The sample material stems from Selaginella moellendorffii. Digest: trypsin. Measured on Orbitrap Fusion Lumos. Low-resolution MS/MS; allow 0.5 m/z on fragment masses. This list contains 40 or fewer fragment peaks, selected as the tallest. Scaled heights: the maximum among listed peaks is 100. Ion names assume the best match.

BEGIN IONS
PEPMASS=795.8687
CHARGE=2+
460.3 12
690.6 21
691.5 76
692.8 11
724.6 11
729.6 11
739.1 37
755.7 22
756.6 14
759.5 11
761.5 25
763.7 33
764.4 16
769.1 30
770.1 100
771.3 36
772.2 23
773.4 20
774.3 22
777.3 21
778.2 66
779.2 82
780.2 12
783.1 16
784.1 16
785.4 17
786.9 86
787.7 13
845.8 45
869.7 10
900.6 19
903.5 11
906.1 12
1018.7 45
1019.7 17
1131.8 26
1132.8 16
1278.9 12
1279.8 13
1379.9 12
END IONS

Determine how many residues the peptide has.
Residues: 14.

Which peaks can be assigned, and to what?
691.5 = y6; 903.5 = y8 +LV; 1018.7 = y9 +D; 1131.8 = y10 +I; 1278.9 = y11 +M(+15.99); 1379.9 = y12 +T; 690.6 = y12^2; 739.1 = y13^2 +P; 460.3 = b4; 900.6 = b8; 786.9 = precursor-H2O^2; 1019.7 = y9 13C; 1132.8 = y10 13C

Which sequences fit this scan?
NPTM(+15.99)IDLVGENEDK [secure, 99%]

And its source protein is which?
RNA helicase (SELMODRAFT_10677, D8RBM0), residues 207 to 220; the same sequence is also encoded elsewhere (other genes: 1).

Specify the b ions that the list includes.
b4 and b8.